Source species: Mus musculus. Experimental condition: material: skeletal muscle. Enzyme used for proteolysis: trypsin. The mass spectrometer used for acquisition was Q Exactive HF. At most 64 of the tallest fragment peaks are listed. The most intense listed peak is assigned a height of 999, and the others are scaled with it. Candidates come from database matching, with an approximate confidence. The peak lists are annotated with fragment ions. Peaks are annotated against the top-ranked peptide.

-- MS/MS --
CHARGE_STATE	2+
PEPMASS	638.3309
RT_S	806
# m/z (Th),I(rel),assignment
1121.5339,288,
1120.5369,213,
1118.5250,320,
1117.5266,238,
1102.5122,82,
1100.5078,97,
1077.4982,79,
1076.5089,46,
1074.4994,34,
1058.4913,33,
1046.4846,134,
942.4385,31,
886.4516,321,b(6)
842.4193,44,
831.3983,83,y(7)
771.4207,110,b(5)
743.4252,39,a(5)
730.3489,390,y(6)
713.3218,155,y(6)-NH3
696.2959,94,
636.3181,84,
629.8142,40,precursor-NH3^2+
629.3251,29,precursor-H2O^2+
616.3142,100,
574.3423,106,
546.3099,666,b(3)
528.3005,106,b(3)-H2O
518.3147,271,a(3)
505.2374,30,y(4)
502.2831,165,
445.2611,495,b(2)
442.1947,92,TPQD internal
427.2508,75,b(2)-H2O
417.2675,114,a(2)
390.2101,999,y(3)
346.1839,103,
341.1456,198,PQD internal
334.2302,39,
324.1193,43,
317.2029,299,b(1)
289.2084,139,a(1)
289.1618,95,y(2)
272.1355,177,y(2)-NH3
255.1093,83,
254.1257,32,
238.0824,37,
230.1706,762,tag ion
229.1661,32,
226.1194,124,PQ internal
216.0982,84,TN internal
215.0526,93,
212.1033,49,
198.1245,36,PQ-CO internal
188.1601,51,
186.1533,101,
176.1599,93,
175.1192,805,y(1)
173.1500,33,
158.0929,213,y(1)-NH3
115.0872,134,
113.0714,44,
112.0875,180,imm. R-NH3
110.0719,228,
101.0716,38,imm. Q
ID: [+229.1629]-SQTPQDTNR, probability 99%
PTMs: a TMT 6/10/11-plex tag on the N-terminus | Molecular formula: C48[13C]4H87N16[15N]O20 | Precursor mass error: +4.3 ppm | Matched intensity: 68% | Bonds covered: 7 of 8 | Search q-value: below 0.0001 | Protein's organism: Mus musculus | Residues the ladder does not order: P4-Q5